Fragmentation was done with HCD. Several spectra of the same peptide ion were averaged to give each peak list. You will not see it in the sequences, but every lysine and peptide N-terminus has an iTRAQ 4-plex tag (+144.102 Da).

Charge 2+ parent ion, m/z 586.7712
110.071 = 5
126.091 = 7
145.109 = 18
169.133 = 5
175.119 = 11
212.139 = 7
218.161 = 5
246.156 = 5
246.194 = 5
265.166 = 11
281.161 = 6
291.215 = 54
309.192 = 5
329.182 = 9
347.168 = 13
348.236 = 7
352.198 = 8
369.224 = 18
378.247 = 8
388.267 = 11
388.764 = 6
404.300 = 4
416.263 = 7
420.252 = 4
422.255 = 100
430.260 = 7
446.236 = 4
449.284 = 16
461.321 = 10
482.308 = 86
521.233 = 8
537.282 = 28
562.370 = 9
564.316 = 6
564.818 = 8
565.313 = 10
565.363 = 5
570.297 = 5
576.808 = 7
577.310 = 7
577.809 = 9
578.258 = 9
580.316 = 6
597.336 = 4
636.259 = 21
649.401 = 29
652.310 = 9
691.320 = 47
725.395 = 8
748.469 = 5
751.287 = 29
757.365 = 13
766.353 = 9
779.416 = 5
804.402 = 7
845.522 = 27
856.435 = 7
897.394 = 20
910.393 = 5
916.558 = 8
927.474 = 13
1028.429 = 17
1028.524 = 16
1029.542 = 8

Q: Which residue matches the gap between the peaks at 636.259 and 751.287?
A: Spacing 115.028 -> aspartate (D), residue mass 115.027.

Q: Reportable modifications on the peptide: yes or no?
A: No modification to report.

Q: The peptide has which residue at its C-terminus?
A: K, that is, lysine.

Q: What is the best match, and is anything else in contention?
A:
1. MMNDDMK, 0.99

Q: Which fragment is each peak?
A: y2 = 422.255, y1 = 291.215, b5 = 751.287, y3 = 537.282, b4 = 636.259, y6 = 897.394, intact tag = 145.109, parent-NH3(2+) = 578.258, y4 = 652.310, y5 = 766.353, b3 = 521.233

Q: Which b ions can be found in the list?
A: b3, b4 and b5.

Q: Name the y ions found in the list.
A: y1, y2, y3, y4, y5 and y6.

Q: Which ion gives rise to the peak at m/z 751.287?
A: m/z 751.287 = b5; the first 5 residues (MMNDD), charge 1+.